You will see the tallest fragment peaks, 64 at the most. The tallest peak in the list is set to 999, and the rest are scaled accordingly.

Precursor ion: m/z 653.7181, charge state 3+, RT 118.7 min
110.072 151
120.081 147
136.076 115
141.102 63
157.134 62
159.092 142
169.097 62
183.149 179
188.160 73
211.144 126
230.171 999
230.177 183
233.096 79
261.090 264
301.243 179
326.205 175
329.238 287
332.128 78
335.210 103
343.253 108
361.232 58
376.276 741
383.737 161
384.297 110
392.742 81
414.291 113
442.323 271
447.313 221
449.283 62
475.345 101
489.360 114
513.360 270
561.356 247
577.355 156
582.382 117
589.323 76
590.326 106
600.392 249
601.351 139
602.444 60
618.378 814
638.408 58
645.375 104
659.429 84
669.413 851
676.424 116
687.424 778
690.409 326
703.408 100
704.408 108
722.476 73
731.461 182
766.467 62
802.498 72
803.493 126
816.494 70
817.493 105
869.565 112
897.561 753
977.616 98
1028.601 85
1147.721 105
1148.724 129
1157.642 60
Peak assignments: 376.276 y1, 447.313 y2, 561.356 y3, 618.378 y4, 731.461 y5, 802.498 y6, 329.238 b1, 442.323 b2, 513.360 b3, 600.392 b4, 687.424 b5, 897.561 b7, 1028.601 b8, 1157.642 b9, 601.351 y4-NH3, 582.382 b4-H2O, 669.413 b5-H2O, 766.467 b6-H2O, 301.243 a1, 659.429 a5, 869.565 a7, 183.149 internal PI-CO, 211.144 internal PI, 233.096 internal ME-CO, 261.090 internal ME, 332.128 internal MEA, 230.171 tag ion
Top hit: (+229.16)-VLASSPIMEAIGNAK(+229.16) - 99%
Mods: a TMT 6/10/11-plex tag on the N-terminus and a TMT 6/10/11-plex tag on K15
Mass error: +2.5 ppm
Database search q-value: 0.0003
Source protein: Unconventional myosin-Vb (MYO5B, Q9ULV0)
Species: Homo sapiens

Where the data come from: The sample analysed here came from Homo sapiens. For digestion, trypsin was used. Recorded with HCD fragmentation (instrument: Q Exactive HF).